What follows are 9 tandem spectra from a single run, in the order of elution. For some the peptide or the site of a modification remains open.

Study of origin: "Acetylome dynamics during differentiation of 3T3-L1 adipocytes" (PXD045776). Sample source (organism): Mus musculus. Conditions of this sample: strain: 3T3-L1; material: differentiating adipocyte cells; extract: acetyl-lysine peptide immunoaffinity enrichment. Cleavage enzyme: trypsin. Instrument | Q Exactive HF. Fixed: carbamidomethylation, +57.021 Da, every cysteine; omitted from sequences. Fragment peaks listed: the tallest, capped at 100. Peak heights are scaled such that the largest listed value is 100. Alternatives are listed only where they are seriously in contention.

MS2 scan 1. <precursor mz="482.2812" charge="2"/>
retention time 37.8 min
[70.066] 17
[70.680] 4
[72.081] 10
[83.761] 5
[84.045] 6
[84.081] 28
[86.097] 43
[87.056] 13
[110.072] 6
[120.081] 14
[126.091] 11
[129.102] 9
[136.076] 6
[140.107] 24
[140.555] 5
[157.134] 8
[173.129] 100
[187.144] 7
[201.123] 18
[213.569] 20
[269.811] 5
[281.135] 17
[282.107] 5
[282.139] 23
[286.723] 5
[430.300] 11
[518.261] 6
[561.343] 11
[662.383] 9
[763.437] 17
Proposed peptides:
1) SLTTMK(prop)VK	85%
Calculated monoisotopic mass: 962.5471 Da
Residues whose order the peaks leave open: S1-L2, K6-K8
Assignments:
430.300  y(3) +K(prop)VK
561.343  y(4) +M
662.383  y(5) +T
763.437  y(6) +T
201.123  b(2) +SL
129.102  y(1)-H2O
173.129  a(2)
518.261  int. TTMK(prop)
72.081  imm V
84.081  imm K-NH3
86.097  imm L/I

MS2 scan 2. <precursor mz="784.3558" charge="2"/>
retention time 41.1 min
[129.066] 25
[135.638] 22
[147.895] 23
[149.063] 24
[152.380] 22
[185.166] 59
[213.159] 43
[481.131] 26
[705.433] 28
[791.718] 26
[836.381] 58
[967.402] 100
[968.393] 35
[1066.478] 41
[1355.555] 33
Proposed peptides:
1) IVECVMNNATCTR	90%
Calculated monoisotopic mass: 1566.6953 Da
Source protein: Fatty acid-binding protein 5 (Fabp5, Q05816)
Residues whose order the peaks leave open: I1-V2, E3-C4, N7-R13
Assignments:
836.381  y(7)
967.402  y(8) +M
1066.478  y(9) +V
1355.555  y(11) +EC
213.159  b(2) +IV
185.166  a(2)

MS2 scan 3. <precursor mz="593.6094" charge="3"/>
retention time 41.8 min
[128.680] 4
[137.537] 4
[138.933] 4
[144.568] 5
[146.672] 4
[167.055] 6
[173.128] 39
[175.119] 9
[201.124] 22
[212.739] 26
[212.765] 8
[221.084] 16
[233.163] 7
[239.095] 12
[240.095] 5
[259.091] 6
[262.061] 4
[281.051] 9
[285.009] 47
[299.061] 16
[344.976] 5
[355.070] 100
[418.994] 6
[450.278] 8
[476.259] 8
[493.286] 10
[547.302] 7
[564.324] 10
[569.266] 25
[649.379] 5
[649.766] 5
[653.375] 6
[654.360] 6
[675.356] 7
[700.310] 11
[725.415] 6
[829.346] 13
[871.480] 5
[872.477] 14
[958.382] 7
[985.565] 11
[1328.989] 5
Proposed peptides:
1) RPAEDMEEEQAFK(ac)R as its M+1 isotope	55%
Assignments:
175.119  y(1) +R
569.266  b(5)
700.310  b(6) +M
829.346  b(7) +E
958.382  b(8) +E

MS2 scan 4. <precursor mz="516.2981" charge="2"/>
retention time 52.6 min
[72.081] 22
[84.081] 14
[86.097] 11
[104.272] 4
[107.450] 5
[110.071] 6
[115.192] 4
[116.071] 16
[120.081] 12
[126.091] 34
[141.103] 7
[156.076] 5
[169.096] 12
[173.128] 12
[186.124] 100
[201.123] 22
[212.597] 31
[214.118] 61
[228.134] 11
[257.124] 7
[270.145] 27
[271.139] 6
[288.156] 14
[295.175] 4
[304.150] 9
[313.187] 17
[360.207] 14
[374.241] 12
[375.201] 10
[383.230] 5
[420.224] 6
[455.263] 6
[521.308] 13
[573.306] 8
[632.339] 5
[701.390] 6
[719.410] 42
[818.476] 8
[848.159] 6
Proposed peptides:
1) NVVPTFGK(ac)K	80%
2) NVVPTFGKK(ac)	15%
The peaks do not settle the modification site.
Source protein: Ubiquitin-like FUBI-ribosomal protein eS30 fusion protein (Fau, P62862)
Assignments (first sequence):
374.241  y(3) +GK(ac)K
521.308  y(4) +F
719.410  y(6) +PT
360.207  y(6)^2
818.476  y(7) +V
214.118  b(2) +NV
313.187  b(3) +V
295.175  b(3)-H2O
186.124  a(2)
228.134  int. GK(ac)
375.201  int. FGK(ac)
573.306  int. PTFGK(ac)
72.081  imm V
84.081  imm K-NH3
120.081  imm F
126.091  imm K(ac)-NH3

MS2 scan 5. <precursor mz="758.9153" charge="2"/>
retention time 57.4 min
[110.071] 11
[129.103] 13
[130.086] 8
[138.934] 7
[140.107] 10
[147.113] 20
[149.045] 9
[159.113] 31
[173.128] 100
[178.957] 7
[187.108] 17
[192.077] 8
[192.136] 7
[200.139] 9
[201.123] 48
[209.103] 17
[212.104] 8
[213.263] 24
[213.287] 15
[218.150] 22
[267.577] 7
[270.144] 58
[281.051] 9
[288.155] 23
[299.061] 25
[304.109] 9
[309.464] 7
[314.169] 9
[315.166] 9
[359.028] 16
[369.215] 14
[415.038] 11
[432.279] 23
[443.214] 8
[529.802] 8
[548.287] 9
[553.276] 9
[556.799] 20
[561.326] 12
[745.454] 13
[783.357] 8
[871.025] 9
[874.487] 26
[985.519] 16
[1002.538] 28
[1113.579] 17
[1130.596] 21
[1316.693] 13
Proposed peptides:
1) SISVQQEK(prop)ETIAK	90%
Calculated monoisotopic mass: 1515.8144 Da
Source protein: ATP synthase peripheral stalk subunit b, mitochondrial (Atp5pb, Q9CQQ7)
Residues whose order the peaks leave open: S1-I2, T10-I11
Assignments:
147.113  y(1) +K
218.150  y(2) +A
432.279  y(4) +TI
561.326  y(5) +E
745.454  y(6) +K(prop)
874.487  y(7) +E
1002.538  y(8) +Q
1130.596  y(9) +Q
1316.693  y(11) +SV
201.123  b(2) +SI
288.155  b(3) +S
129.103  y(1)-H2O
130.086  y(1)-NH3
200.139  y(2)-H2O
985.519  y(8)-NH3
1113.579  y(9)-NH3
556.799  y(9)-H2O^2
270.144  b(3)-H2O
369.215  b(4)-H2O
173.128  a(2)
159.113  int. SV-CO
187.108  int. SV
314.169  int. EK(prop)
315.166  int. SVQ
443.214  int. EK(prop)E

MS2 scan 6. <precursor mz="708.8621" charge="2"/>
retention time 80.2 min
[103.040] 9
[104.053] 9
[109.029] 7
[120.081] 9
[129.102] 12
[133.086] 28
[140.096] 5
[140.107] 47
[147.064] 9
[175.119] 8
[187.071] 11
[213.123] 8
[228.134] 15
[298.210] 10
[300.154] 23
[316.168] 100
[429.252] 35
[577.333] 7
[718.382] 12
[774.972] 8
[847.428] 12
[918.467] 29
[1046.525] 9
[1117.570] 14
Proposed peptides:
1) DAIAQAEMDLK(prop)R	85%
Calculated monoisotopic mass: 1415.7079 Da
Source protein: Calcium uniporter protein, mitochondrial (Mcu, Q3UMR5)
Residues whose order the peaks leave open: D1-A2, M8-K11
Assignments:
175.119  y(1) +R
718.382  y(5)
847.428  y(6) +E
918.467  y(7) +A
1046.525  y(8) +Q
1117.570  y(9) +A
187.071  b(2) +DA
300.154  b(3) +I
104.053  imm M

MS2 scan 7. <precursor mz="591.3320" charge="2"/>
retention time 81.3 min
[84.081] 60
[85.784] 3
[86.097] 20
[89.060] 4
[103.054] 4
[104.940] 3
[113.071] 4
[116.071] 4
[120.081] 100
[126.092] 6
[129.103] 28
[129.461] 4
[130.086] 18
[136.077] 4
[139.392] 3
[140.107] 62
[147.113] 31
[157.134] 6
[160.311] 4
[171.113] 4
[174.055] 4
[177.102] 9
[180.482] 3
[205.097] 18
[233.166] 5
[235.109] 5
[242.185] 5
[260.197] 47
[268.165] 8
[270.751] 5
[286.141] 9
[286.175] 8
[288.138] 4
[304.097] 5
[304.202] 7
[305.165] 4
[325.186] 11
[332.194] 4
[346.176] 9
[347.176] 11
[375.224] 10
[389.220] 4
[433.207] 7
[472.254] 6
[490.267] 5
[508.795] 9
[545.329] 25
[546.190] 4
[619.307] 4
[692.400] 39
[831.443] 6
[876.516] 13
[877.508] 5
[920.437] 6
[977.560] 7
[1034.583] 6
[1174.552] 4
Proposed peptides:
1) FGTK(prop)FGLDLK	90%
Calculated monoisotopic mass: 1180.6492 Da
Source protein: 3-ketoacyl-CoA thiolase, mitochondrial (Acaa2, Q8BWT1)
Residues whose order the peaks leave open: G6-L7
Assignments:
147.113  y(1) +K
260.197  y(2) +L
375.224  y(3) +D
545.329  y(5) +GL
692.400  y(6) +F
876.516  y(7) +K(prop)
977.560  y(8) +T
1034.583  y(9) +G
205.097  b(2) +FG
490.267  b(4) +TK(prop)
129.103  y(1)-H2O
130.086  y(1)-NH3
242.185  y(2)-H2O
508.795  y(9)-H2O^2
288.138  b(3)-H2O
472.254  b(4)-H2O
177.102  a(2)
171.113  int. GL
268.165  int. TK(prop)-H2O
286.141  int. GLD
286.175  int. TK(prop)
389.220  int. K(prop)FG
433.207  int. FGLD
84.081  imm K-NH3
86.097  imm L/I
120.081  imm F

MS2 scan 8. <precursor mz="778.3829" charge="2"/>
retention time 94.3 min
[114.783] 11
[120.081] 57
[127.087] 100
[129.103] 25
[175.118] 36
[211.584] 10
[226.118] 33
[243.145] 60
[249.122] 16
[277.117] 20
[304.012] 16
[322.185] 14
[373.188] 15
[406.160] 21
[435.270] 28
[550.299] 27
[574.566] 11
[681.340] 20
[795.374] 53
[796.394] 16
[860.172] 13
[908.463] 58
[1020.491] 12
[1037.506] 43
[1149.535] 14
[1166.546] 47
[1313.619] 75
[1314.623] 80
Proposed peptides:
1) AK(ac)FEELNMDLFR as its M+1 isotope	90%
Calculated monoisotopic mass: 1553.7548 Da
Source protein: Endoplasmic reticulum chaperone BiP (Hspa5, P20029)
Residues whose order the peaks leave open: A1-K2
Assignments:
175.118  y(1) +R
322.185  y(2) +F
435.270  y(3) +L
550.299  y(4) +D
681.340  y(5) +M
795.374  y(6) +N
908.463  y(7) +L
1037.506  y(8) +E
1166.546  y(9) +E
1313.619  y(10) +F
1020.491  y(8)-NH3
1149.535  y(9)-NH3
249.122  int. FE-CO
277.117  int. FE
406.160  int. FEE
120.081  imm F
1314.623  y(10) 13C

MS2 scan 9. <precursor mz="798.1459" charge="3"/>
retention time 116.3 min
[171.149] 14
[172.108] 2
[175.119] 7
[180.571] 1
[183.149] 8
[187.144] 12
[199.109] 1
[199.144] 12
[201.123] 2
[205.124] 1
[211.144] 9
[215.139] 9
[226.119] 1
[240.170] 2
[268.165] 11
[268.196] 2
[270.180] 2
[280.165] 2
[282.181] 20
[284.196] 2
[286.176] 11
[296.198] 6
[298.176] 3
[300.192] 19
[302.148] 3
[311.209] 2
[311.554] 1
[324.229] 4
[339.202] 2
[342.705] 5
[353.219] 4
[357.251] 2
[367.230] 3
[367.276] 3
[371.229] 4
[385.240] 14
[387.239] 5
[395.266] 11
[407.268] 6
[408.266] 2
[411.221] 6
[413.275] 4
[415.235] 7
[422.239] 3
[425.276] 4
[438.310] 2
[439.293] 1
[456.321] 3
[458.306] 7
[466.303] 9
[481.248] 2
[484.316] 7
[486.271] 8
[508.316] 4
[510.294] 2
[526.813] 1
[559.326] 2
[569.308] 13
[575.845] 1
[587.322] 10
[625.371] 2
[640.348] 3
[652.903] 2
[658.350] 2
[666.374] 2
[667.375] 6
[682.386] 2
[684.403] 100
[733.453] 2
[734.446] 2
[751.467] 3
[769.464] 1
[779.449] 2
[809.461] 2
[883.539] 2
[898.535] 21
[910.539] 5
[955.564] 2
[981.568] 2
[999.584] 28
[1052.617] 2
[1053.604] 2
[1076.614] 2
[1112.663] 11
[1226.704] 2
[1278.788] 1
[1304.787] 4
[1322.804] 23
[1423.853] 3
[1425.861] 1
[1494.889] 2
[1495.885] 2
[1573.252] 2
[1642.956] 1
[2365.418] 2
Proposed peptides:
1) VVTIAPGLFATPLLTTLPEK(prop)VR	90%
Calculated monoisotopic mass: 2391.4141 Da
Source protein: 3-hydroxyacyl-CoA dehydrogenase type-2 (Hsd17b10, O08756)
Residues whose order the peaks leave open: P6-L8, P12-L13, T16-L17, P18-E19, K20-V21
Assignments:
175.119  y(1) +R
458.306  y(3) +K(prop)V
684.403  y(5) +PE
342.705  y(5)^2
999.584  y(8) +TTL
1112.663  y(9) +L
1322.804  y(11) +PL
1423.853  y(12) +T
199.144  b(2) +VV
300.192  b(3) +T
413.275  b(4) +I
484.316  b(5) +A
751.467  b(8) +PGL
898.535  b(9) +F
1494.889  b(15)
667.375  y(5)-NH3
981.568  y(8)-H2O
1304.787  y(11)-H2O
652.903  y(11)-H2O^2
282.181  b(3)-H2O
395.266  b(4)-H2O
466.303  b(5)-H2O
733.453  b(8)-H2O
1052.617  b(11)-H2O
171.149  a(2)
456.321  a(5)
183.149  int. PL-CO
187.144  int. TI-CO
199.109  int. TP
201.123  int. VT
211.144  int. PL
215.139  int. TI
226.119  int. APG
268.165  int. PGL
284.196  int. K(prop)V
286.176  int. TIA
324.229  int. PLL
339.202  int. IAPG
411.221  int. PEK(prop)
415.235  int. PGLF
425.276  int. TPLL
486.271  int. PGLFA
510.294  int. PEK(prop)V
587.322  int. PGLFAT
1495.885  b(15) 13C